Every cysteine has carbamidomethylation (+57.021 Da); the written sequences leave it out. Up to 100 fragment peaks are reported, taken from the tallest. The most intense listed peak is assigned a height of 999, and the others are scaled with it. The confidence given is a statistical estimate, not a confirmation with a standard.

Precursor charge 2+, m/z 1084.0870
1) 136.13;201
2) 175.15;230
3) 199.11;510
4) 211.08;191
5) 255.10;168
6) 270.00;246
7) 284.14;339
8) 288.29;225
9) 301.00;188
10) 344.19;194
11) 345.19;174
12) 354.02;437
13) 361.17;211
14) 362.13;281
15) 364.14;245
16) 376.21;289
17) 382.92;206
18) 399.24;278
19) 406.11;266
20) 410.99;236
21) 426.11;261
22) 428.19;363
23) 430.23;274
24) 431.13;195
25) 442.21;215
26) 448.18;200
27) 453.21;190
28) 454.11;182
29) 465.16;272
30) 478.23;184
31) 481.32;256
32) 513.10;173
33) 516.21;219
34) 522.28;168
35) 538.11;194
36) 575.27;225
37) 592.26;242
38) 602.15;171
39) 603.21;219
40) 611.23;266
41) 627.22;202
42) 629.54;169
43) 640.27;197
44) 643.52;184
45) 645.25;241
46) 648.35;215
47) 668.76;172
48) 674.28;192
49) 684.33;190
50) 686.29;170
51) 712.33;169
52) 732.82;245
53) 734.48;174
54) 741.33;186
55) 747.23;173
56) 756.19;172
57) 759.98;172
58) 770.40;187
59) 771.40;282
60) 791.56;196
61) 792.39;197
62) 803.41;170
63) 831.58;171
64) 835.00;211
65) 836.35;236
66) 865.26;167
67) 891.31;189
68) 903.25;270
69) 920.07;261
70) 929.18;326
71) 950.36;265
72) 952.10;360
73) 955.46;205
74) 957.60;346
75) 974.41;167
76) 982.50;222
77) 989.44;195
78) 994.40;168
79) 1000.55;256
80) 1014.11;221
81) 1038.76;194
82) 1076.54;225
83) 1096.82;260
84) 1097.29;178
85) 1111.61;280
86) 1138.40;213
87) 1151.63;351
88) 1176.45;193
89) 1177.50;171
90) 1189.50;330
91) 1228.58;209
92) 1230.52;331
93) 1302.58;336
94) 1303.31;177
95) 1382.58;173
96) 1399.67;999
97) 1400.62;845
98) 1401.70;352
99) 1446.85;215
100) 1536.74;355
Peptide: GVIPYTHPLSLWTTGLQQR
Match probability: 90%
Mods: none | Theoretical neutral mass: 2166.1586 Da | Explained intensity: 18% | Cleavages seen: 8 of 18 | Taxon: Trichodesmium erythraeum | Stretches of unproven order: G1-I3, P4-T6, S10-L11, T13-Q18
Peak assignments:
imm(Y)	136.13
y1	175.15
b3	270.00
a6	603.21
y6-H2O	684.33
y7	803.41
b8	865.26
y8	989.44
y10	1189.50
y11	1302.58
y12	1399.67
y12 M+1	1400.62
y13	1536.74

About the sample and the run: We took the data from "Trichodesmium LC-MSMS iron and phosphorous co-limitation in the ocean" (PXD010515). The sample was taken from Trichodesmium erythraeum IMS101. The sample was digested using trypsin. Instrument = Orbitrap Fusion. Expect fragment mass errors of up to 0.5 m/z.